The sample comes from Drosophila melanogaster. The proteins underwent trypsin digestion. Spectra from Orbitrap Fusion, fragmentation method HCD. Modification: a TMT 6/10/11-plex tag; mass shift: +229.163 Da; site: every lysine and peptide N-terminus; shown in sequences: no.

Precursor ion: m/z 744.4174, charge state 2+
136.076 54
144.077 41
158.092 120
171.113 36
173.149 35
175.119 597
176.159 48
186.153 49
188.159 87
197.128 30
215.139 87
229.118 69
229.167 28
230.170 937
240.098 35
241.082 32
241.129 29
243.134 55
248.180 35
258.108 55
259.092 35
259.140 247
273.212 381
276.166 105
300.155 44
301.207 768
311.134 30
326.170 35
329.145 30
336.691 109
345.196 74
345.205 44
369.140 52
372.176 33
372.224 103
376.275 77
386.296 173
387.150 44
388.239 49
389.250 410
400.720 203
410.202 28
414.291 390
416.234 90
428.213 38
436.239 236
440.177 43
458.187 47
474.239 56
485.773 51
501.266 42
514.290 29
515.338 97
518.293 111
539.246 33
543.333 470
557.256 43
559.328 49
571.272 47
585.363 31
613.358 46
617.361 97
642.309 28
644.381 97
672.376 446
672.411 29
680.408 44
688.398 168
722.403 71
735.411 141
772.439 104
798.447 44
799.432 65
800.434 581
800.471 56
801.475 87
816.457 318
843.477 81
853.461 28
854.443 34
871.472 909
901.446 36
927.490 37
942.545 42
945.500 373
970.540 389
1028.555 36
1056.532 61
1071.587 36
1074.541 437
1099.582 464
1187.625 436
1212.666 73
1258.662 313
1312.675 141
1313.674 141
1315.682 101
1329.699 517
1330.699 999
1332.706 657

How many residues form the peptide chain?
Residue count: 11.

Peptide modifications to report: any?
No, none to report.

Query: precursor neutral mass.
1486.820 Da, from (m/z − 1.00728) × 2.

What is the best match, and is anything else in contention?
AIEEQAVELTR, 99%

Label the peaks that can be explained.
tag ion 230.170, b6+ 871.472, b1+ 301.207, y1+ 175.119, b5+ 800.434, b3+ 543.333, b8+ 1099.582, b4+ 672.376, y9+ 1074.541, y10+ 1187.625, y3+ 389.250, b2+ 414.291, b7+ 970.540, a1+ 273.212, y8+ 945.500, y7+ 816.457, y2-NH3+ 259.140, a2+ 386.296, y6+ 688.398, prec-H2O++ 735.411, y1-NH3+ 158.092, y4+ 518.293, y2+ 276.166, a5+ 772.439, y3-NH3+ 372.224, y5+ 617.361, a3+ 515.338, a4+ 644.381, int. LT 215.139, a6+ 843.477, b9+ 1212.666, int. VE 229.118, y7-NH3+ 799.432, y9-H2O+ 1056.532, int. IE 243.134, int. EQ 258.108, int. EEQ-H2O 369.140, int. EEQA 458.187, y7-H2O+ 798.447, int. AVE 300.155, int. EEQ 387.150, a7+ 942.545, y4-NH3+ 501.266, int. EQAV 428.213, y8-H2O+ 927.490, int. AV 171.113, a8+ 1071.587, int. EE 259.092, int. EQ-H2O 240.098, b6-NH3+ 854.443, int. IEE 372.176, int. EE-H2O 241.082, int. LT-H2O 197.128, int. EQA 329.145, int. EQA-H2O 311.134, b6-H2O+ 853.461